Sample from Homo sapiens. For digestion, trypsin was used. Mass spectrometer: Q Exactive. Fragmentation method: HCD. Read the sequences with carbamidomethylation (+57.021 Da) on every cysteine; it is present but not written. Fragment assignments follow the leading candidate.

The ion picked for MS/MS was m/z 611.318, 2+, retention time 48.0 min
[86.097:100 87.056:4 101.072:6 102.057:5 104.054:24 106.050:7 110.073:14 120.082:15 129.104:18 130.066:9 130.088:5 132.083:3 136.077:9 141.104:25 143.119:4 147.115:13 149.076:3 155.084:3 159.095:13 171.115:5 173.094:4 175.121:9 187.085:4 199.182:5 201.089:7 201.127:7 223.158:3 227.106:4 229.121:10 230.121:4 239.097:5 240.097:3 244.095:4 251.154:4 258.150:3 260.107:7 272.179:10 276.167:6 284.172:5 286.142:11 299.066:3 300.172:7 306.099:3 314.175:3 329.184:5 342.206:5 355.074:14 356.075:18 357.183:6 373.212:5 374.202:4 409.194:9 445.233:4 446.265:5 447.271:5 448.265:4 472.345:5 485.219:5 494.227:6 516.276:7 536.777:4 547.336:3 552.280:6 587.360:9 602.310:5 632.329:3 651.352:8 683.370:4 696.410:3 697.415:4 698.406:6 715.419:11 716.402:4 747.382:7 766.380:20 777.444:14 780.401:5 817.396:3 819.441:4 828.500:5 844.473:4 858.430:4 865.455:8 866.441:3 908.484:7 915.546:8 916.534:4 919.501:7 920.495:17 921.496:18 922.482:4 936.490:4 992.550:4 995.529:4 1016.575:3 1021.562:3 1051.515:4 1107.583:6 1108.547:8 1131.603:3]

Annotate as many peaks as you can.
175.121 y1; 276.167 y2; 552.280 y4; 651.352 y5; 766.380 y6; 865.455 y7; 936.490 y8; 1051.515 y9; 1108.547 y10; 171.115 b2; 286.142 b3; 357.183 b4; 817.396 b8; 143.119 a2; 258.150 a3; 329.184 a4; 602.310 prec-18^2+; 244.095 int GDA; 314.175 int VDV; 86.097 imm L/I; 102.057 imm E; 120.082 imm F

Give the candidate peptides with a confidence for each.
LGDAVDVFETR (0.99)

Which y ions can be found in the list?
y1, y2, y4, y5, y6, y7, y8, y9 and y10.

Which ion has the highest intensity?
The peak at m/z 86.097 comes from imm L/I, that is, the immonium ion of leucine or isoleucine.